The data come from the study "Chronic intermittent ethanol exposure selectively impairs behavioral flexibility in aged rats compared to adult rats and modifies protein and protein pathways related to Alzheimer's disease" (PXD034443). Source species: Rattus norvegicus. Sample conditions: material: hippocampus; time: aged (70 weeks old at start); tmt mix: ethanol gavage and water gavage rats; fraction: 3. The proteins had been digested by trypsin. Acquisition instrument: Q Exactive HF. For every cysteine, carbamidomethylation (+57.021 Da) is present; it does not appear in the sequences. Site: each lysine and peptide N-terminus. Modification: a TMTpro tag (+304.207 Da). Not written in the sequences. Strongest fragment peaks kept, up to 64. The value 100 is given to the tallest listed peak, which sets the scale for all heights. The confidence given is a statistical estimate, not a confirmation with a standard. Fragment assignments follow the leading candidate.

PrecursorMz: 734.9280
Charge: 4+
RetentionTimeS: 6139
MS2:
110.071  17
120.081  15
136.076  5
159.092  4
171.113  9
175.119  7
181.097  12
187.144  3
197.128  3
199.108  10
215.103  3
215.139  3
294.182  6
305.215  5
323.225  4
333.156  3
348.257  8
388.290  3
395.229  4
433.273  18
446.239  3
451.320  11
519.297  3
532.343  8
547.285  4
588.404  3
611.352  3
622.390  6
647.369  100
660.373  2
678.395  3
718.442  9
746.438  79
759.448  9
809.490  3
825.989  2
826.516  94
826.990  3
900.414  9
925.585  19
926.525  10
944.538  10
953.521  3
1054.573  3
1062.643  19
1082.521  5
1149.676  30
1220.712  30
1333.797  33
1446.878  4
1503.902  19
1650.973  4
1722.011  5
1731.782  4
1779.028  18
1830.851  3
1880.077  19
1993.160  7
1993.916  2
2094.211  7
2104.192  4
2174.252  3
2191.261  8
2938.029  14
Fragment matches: y1 +R = 175.12; y7 = 826.52; y8 +V = 925.59; y9 +H = 1062.64; y10 +S = 1149.68; y11 +A = 1220.71; y12 +L = 1333.80; y13 +I = 1446.88; y14 +G = 1503.90; y15 +F = 1650.97; y15^2 = 825.99; y16 +A = 1722.01; y17 +G = 1779.03; y18 +T = 1880.08; y19 +L = 1993.16; y20 +T = 2094.21; y21 +P = 2191.26; b1 +Q = 433.27; b2 +V = 532.34; b3 +D = 647.37; b4 +V = 746.44; b6 +PT = 944.54; y7-17 = 809.49; y21-17 = 2174.25; b6-18 = 926.53; a4 = 718.44; int. GI = 171.11; int. PT-18 = 181.10; int. TL-28 = 187.14; int. VP = 197.13; int. PT = 199.11; int. VD = 215.10; int. TL = 215.14; int. GAFG = 333.16; Imm-H = 110.07; Imm-F = 120.08; cleaved tag = 305.22
Sequence: QVDVPTLTGAFGILASHVPTLQVLR (prob. 99%)
Chemical formula: C128[13C]7H223N33[15N]2O37
Calculated monoisotopic mass: 2935.6820 Da
Mass error: +0.3 ppm
Share of listed intensity explained: 84%
Order taken from the database: P19-L24